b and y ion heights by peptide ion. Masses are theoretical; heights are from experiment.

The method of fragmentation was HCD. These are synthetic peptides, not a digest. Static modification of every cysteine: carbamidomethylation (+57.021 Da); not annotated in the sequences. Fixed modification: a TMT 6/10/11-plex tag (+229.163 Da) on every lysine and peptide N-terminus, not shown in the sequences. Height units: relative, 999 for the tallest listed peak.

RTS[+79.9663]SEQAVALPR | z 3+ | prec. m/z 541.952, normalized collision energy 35
(175.12, 480) [y1],
(193.64, 100) [b1 2+],
(244.16, 90) [b2 2+],
(272.17, 330) [y2],
(278.18, 70) [y5 2+],
(327.66, 170) [b3 2+],
(371.18, 30) [b4 2+],
(385.26, 210) [y3],
(386.27, 80) [b1],
(435.70, 410) [b5 2+],
(456.29, 999) [y4],
(499.73, 679) [b6 2+],
(535.25, 460) [b7 2+],
(555.36, 759) [y5],
(584.78, 250) [b8 2+],
(620.30, 290) [b9 2+],
(626.40, 679) [y6],
(725.37, 40) [b11 2+],
(754.46, 490) [y7],
(883.50, 110) [y8],
(970.53, 230) [y9]

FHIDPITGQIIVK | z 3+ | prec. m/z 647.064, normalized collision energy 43
(257.65, 70) [b2 2+],
(314.19, 20) [b3 2+],
(371.71, 999) [b4 2+],
(376.28, 569) [y1],
(377.24, 210) [b1],
(420.23, 270) [b5 2+],
(475.34, 689) [y2],
(476.78, 80) [b6 2+],
(514.30, 599) [b2],
(527.30, 20) [b7 2+],
(555.81, 20) [b8 2+],
(588.43, 519) [y3],
(599.39, 50) [y9 2+],
(619.84, 20) [b9 2+],
(627.38, 150) [b3],
(701.51, 150) [y4],
(742.41, 899) [b4],
(829.57, 20) [y5],
(839.46, 60) [b5],
(886.59, 60) [y6],
(952.55, 60) [b6],
(987.64, 50) [y7],
(1110.61, 20) [b8],
(1238.67, 20) [b9]

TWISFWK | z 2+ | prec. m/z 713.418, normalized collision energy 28
(331.22, 719) [b1],
(376.28, 490) [y1],
(517.30, 519) [b2],
(562.36, 430) [y2],
(630.38, 709) [b3],
(709.42, 300) [y3],
(717.41, 350) [b4],
(796.46, 999) [y4],
(864.48, 270) [b5],
(909.54, 370) [y5],
(1095.62, 400) [y6]

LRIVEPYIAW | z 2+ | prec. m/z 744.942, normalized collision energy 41
(205.10, 420) [y1],
(276.13, 140) [y2],
(343.25, 60) [b1],
(420.78, 430) [b5 2+],
(469.31, 999) [b6 2+],
(499.36, 120) [b2],
(550.84, 500) [b7 2+],
(607.38, 90) [b8 2+],
(612.44, 50) [b3],
(711.51, 100) [b4],
(840.55, 490) [b5],
(937.60, 80) [b6],
(1100.67, 549) [b7],
(1213.75, 70) [b8]

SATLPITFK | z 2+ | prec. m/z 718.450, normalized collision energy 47
(317.20, 470) [b1],
(376.28, 340) [y1],
(388.24, 699) [b2],
(489.29, 999) [b3],
(523.34, 210) [y2],
(602.37, 360) [b4],
(624.39, 230) [y3],
(699.42, 40) [b5],
(737.48, 40) [y4],
(812.51, 30) [b6],
(834.53, 180) [y5],
(913.56, 10) [b7],
(947.61, 10) [y6]